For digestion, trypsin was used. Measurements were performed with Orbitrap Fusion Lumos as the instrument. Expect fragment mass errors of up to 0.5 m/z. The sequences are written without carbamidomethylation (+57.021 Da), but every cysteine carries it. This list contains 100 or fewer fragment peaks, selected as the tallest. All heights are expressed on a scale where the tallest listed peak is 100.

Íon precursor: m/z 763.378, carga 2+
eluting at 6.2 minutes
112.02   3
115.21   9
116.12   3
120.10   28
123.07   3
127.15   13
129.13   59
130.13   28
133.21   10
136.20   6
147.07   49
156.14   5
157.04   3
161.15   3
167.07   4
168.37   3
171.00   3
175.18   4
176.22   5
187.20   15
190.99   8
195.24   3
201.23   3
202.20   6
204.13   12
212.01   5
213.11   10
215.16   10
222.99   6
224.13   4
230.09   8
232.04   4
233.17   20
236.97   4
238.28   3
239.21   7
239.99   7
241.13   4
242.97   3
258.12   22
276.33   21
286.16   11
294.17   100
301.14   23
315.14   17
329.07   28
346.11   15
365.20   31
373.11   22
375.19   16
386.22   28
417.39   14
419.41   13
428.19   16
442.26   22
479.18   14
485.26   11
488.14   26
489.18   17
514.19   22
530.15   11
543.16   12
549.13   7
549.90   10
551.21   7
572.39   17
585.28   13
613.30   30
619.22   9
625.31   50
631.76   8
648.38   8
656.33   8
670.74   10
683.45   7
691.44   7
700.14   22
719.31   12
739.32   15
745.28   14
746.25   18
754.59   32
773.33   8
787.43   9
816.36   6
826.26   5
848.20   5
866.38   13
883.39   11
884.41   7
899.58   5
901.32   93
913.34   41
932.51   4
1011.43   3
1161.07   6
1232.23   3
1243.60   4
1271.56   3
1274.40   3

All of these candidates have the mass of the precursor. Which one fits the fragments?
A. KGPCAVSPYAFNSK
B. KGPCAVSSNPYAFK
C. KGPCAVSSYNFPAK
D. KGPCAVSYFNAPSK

B fits best.

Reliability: 99%
Annotated peaks: 120.10 = Imm-F; 129.13 = y1-H2O; 147.07 = y1; 294.17 = y2; 365.20 = y3; 514.19 = b5; 585.28 = a6; 613.30 = b6; 625.31 = y5; 670.74 = y12++; 739.32 = y6; 754.59 = parent-H2O++; 787.43 = b8; 883.39 = b9-H2O; 901.32 = b9; 913.34 = y8; 1243.60 = y11